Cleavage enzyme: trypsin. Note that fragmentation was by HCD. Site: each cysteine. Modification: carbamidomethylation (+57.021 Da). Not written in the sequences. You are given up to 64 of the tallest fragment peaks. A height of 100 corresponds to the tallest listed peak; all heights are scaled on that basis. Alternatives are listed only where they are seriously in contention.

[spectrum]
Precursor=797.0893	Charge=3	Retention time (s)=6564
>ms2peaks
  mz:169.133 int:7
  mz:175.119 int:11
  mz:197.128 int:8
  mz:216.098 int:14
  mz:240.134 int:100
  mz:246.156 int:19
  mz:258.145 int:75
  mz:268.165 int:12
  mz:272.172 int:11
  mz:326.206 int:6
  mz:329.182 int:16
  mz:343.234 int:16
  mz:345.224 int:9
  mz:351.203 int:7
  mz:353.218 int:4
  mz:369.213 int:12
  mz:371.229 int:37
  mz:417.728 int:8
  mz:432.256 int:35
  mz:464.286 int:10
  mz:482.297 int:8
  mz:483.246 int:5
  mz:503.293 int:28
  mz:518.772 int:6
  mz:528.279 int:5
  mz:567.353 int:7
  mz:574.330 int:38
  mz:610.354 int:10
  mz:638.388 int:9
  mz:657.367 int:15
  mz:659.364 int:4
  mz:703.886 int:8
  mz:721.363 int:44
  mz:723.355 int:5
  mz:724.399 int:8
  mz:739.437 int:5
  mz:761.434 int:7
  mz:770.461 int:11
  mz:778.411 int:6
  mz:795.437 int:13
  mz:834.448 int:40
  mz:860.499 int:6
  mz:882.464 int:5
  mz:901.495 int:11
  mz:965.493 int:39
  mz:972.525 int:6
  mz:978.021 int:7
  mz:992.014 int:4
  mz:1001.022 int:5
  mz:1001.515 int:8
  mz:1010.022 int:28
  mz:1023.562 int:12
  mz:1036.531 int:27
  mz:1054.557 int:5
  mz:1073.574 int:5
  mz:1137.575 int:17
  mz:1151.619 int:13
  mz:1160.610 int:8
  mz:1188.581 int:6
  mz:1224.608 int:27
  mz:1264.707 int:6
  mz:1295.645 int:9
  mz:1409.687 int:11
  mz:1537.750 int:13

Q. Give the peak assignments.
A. int. PV-28 at 169.133, y1 at 175.119, int. PV at 197.128, b3-18 at 240.134, y2 at 246.156, b3 at 258.145, int. PVA at 268.165, int. AASV at 329.182, a4 at 343.234, y3 at 345.224, b4-18 at 353.218, int. PVAT at 369.213, b4 at 371.229, y8^2 at 417.728, y4 at 432.256, int. PVATI at 482.297, y9^2 at 483.246, y5 at 503.293, y10^2 at 518.772, b6 at 567.353, y6 at 574.330, int. PVATIQ at 610.354, b7 at 638.388, y7-64 at 657.367, y7 at 721.363, b8 at 739.437, y8 at 834.448, y9-64 at 901.495, y9 at 965.493, y10-64 at 972.525, y20-64^2 at 978.021, y20-18^2 at 1001.022, y20-17^2 at 1001.515, y20^2 at 1010.022, y10 at 1036.531, y11-64 at 1073.574, y11 at 1137.575, y12-64 at 1160.610, y12 at 1224.608, y13 at 1295.645, y14 at 1409.687, y15 at 1537.750

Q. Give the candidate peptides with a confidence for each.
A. GTVLPVATIQNASTAMLM(+15.99)AASVAR
Probability: 99%
Next best: none

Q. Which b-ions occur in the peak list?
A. b3, b4, b6, b7 and b8.

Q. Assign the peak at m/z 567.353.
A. m/z 567.353 is due to b6, that is, the first 6 residues (GTVLPV), charge 1+.

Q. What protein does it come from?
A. Zinc finger protein 687 (ZNF687, Q8N1G0), residues 398 to 421.